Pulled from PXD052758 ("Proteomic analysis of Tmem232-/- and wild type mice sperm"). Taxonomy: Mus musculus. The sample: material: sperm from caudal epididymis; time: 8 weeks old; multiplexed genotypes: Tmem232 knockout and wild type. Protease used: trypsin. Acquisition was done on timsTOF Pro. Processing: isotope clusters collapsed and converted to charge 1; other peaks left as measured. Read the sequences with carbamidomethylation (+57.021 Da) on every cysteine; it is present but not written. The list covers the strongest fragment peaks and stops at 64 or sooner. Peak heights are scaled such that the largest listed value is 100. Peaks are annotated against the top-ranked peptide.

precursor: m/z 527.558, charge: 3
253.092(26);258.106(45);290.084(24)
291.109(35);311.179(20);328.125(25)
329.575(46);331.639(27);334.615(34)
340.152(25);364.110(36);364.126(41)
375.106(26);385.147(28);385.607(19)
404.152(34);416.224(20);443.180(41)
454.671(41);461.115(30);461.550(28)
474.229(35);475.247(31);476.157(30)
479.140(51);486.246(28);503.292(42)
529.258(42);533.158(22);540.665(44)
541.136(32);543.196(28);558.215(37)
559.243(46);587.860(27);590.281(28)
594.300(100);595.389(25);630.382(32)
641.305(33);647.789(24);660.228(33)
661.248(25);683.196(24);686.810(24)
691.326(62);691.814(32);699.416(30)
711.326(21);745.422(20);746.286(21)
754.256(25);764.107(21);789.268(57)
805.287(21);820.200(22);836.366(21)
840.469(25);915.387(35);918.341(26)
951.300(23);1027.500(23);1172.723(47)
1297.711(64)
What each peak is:
| m/z | ion |
|---|---|
| 630.382 | y5 |
| 951.300 | b7 |
| 476.157 | b7^2 |
| 540.665 | b8^2 +E |
| 661.248 | b10^2 +QL |
Rank 1: CMEDHDYEQLLK (good, 85%) / something unlisted (speculative, 15%)
Mods: only the fixed ones; Formula: C66H101N17O24S2; Intensity explained: 7%; Bond coverage: 3 of 11; Observed mass: 1579.652 Da; Order taken from the database: C1-Y7, Q9-L10, L11-K12